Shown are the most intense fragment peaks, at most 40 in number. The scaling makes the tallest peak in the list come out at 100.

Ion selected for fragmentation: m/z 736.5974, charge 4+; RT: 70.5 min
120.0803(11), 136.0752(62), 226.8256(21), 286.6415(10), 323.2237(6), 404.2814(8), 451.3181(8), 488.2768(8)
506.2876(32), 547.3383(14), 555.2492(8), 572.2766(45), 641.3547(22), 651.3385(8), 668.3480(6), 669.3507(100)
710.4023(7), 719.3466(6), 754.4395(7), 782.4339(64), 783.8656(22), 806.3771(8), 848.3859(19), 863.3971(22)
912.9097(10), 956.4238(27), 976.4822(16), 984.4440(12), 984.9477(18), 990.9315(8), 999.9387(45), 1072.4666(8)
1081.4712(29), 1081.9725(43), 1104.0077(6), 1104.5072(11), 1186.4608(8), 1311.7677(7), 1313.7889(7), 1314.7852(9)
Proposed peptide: (+304.21)-GGSYIYSSEEGFRDDIGSFPNGER
Estimated confidence: 99%
Lower-ranked matches: none in contention
Chemical formula: C122[13C]7H188N32[15N]2O45 | Calculated monoisotopic mass: 2942.3643 Da | Precursor error: -1.3 ppm | Observed mass: 2942.360 Da | Order not fixed by the main ion series: G1-S3, G11-D15, P20-R24
Peak annotations:
120.0803(11) [imm. F], 136.0752(62) [imm. Y], 226.8256(21) [unassigned], 286.6415(10) [y5++], 323.2237(6) [unassigned], 404.2814(8) [unassigned], 451.3181(8) [unassigned], 488.2768(8) [b3-H2O]
506.2876(32) [b3], 547.3383(14) [unassigned], 555.2492(8) [y5-NH3], 572.2766(45) [y5], 641.3547(22) [a4], 651.3385(8) [b4-H2O], 668.3480(6) [unassigned], 669.3507(100) [b4]
710.4023(7) [unassigned], 719.3466(6) [y6], 754.4395(7) [a5], 782.4339(64) [b5], 783.8656(22) [y14++], 806.3771(8) [y7], 848.3859(19) [y15++], 863.3971(22) [y8]
912.9097(10) [y16++], 956.4238(27) [y17++], 976.4822(16) [y9], 984.4440(12) [b15++], 984.9477(18) [b15++ iso1], 990.9315(8) [y18-H2O++], 999.9387(45) [y18++], 1072.4666(8) [y19-H2O++]
1081.4712(29) [y19++], 1081.9725(43) [y19++ iso1], 1104.0077(6) [b18-H2O++], 1104.5072(11) [b18-NH3++], 1186.4608(8) [unassigned], 1311.7677(7) [unassigned], 1313.7889(7) [unassigned], 1314.7852(9) [unassigned]

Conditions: Digest: trypsin. These spectra were measured on Orbitrap Fusion Lumos.